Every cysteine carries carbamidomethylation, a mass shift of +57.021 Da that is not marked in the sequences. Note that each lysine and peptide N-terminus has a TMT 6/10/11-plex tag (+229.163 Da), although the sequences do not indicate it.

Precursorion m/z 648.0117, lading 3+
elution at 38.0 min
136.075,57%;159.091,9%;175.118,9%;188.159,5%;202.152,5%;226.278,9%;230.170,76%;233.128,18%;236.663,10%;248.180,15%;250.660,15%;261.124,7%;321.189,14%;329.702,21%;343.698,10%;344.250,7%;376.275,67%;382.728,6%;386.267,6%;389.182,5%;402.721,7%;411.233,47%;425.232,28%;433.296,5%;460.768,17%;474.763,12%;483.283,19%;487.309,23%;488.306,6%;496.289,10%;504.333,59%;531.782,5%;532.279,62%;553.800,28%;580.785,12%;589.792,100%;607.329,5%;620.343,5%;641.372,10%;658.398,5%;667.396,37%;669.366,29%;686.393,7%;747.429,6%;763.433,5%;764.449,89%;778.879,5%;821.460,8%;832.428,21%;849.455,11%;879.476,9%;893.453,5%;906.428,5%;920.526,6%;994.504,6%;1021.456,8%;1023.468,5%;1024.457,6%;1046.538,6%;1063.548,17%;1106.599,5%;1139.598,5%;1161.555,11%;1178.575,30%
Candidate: RNWYVDDPYQK
Match probability: 0.99
Elemental formula: C84[13C]8H134N20[15N]2O24; Calculated mass: 1941.0150 Da; Protein: Large ribosomal subunit protein bL35m (MRPL35, Q9NZE8); Protein positions: 169-179; Neutral mass: 1941.013 Da
Interpreted peaks: 136.075 imm(Y) | 159.091 imm(W) | 230.170 intact tag | 233.128 int. PY-CO | 250.660 b2 2+ | 261.124 int. PY | 343.698 b3 2+ | 376.275 y1 | 382.728 y4 2+ | 386.267 b1 | 389.182 int. PYQ | 425.232 b4 2+ | 474.763 b5 2+ | 483.283 b2-NH3 | 487.309 y2-NH3 | 504.333 y2 | 532.279 b6 2+ | 580.785 b7-H2O 2+ | 589.792 b7 2+ | 658.398 a3 | 667.396 y3 | 669.366 b3-NH3 | 686.393 b3 | 747.429 y4-NH3 | 764.449 y4 | 778.879 y10 2+ | 821.460 a4 | 832.428 b4-NH3 | 849.455 b4 | 879.476 y5 | 994.504 y6 | 1063.548 b6 | 1161.555 b7-NH3 | 1178.575 b7

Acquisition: Sample source (organism): Homo sapiens. The sample: strain: SaOS-2; material: osteosarcoma cells; tmt mix: MST4 overexpression and empty vector control, three replicates each. The enzyme used for digestion was trypsin. Fragmentation by HCD; spectra measured on Orbitrap Fusion.